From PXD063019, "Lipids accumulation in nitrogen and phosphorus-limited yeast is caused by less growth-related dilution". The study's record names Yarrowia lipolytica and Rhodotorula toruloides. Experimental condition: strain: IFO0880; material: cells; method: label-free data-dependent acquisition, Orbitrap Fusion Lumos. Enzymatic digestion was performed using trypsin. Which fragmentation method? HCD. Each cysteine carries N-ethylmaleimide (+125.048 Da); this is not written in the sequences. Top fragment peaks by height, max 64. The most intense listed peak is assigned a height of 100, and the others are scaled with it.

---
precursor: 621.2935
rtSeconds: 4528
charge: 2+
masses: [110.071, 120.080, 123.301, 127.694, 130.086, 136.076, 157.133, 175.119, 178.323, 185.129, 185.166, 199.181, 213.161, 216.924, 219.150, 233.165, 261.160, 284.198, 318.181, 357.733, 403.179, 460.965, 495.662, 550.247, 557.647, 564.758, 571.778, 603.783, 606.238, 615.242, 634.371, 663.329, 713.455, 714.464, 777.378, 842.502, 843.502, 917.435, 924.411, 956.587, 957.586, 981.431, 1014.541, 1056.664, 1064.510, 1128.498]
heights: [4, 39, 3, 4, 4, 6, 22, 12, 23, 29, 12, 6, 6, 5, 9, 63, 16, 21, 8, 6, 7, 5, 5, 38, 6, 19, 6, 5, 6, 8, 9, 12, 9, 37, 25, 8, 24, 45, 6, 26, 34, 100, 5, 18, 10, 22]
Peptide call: LFGM[Oxidation]NIFCR
How sure: 0.99
Modified residues: oxidation on M4
Formula: C56H84N14O14S2
Calculated mass: 1240.5733 Da
Matched intensity: 52%
Backbone bonds with an ion: 8 of 8
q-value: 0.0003
Explained peaks:
| m/z | ion |
|---|---|
| 175.119 | y1 +R |
| 403.179 | y2 +C |
| 550.247 | y3 +F |
| 663.329 | y4 +I |
| 777.378 | y5 +N |
| 924.411 | y6 +M[Oxidation] |
| 981.431 | y7 +G |
| 1128.498 | y8 +F |
| 564.758 | y8^2 |
| 261.160 | b2 +LF |
| 318.181 | b3 +G |
| 917.435 | y7-CH4SO |
| 233.165 | a2 |
| 120.080 | imm. F |